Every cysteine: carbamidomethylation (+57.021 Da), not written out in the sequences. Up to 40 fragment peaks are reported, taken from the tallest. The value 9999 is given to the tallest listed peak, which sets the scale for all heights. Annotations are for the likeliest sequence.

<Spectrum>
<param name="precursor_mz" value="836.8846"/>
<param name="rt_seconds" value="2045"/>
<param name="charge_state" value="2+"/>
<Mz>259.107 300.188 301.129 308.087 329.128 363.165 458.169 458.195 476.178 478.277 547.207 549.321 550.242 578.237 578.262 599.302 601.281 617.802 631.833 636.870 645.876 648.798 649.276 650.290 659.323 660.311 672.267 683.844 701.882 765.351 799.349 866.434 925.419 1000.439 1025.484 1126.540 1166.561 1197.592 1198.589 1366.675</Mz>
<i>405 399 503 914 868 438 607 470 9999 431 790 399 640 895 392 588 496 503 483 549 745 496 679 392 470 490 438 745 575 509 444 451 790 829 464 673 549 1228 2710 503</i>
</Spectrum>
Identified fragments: 308.087 -> y_2 +CE, 476.178 -> y_4 +PA, 547.207 -> y_5 +A, 660.311 -> y_6 +L, 925.419 -> y_8 +QH, 1166.561 -> y_11 +AAV, 578.237 -> b_5, 649.276 -> b_6 +A, 1126.540 -> b_10, 1197.592 -> b_11 +A, 599.302 -> b_11++, 458.169 -> y_4-H2O, 329.128 -> int. PAC, 478.277 -> int. VQHL
Top candidate: LDYDAAVQHLAPACE
Estimated probability: 99%
Chemical formula: C72H109N19O25S | Calculated mass: 1671.7563 Da | Mass error: -1.0 ppm | Backbone bonds with an ion: 8 of 14 | Protein match: Limonene-1,2-epoxide hydrolase (CCNA_03056, A0A0H3CC86) | Residues: 22-36

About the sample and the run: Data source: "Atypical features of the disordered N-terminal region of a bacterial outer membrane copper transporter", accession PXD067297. The material is from Caulobacter vibrioides NA1000. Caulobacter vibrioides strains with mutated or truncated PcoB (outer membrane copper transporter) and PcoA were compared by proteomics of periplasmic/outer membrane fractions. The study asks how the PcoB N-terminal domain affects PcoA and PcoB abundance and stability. Experimental condition: strain: NA1000; medium: PYE. The proteins had been digested by trypsin. Spectra were acquired on timsTOF Pro.